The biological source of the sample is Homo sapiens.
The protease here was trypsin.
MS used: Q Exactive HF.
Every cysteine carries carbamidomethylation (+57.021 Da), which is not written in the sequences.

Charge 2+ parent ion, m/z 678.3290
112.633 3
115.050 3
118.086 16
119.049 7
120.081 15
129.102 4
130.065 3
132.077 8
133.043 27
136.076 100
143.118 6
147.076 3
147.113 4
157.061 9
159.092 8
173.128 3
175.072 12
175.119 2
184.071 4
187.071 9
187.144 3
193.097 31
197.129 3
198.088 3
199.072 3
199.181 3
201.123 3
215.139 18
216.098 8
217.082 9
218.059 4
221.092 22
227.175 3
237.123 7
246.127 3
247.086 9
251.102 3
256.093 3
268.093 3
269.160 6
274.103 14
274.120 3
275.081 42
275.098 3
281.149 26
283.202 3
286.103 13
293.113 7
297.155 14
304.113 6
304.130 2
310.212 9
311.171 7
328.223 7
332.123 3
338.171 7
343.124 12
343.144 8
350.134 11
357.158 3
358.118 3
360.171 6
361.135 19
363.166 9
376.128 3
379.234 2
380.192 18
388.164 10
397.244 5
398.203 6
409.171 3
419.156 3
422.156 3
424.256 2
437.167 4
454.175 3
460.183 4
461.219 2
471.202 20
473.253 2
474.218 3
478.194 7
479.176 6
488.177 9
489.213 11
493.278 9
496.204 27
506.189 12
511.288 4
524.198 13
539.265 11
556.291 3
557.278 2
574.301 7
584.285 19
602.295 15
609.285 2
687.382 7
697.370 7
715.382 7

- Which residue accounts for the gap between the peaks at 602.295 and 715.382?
  That is a gap of 113.087, so it matches leucine or isoleucine (L/I) (residue mass 113.084).

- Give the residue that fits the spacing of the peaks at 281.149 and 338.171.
  Observed 57.022, residue mass 57.021, matched to glycine (G).

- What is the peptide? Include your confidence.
  GGCITLISSEGYV
Chance of being right: 99%

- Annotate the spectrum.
  118.09: y1 +V
281.15: y2 +Y
338.17: y3 +G
115.05: b2 +GG
275.08: b3 +C
388.16: b4 +I
489.21: b5 +T
602.30: b6 +L
715.38: b7 +I
471.20: b5-H2O
584.29: b6-H2O
697.37: b7-H2O
247.09: a3
360.17: a4
461.22: a5
574.30: a6
687.38: a7
256.09: int SEG-H2O
274.10: int SEG
286.10: int SSE-H2O
304.11: int SSE
310.21: int ITL-H2O
328.22: int ITL
332.12: int EGY-H2O
350.13: int EGY
361.14: int SSEG
437.17: int SEGY
133.04: Imm-C(cam)
136.08: Imm-Y

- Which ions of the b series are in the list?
  b2, b3, b4, b5, b6 and b7.

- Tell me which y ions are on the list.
  y1, y2 and y3.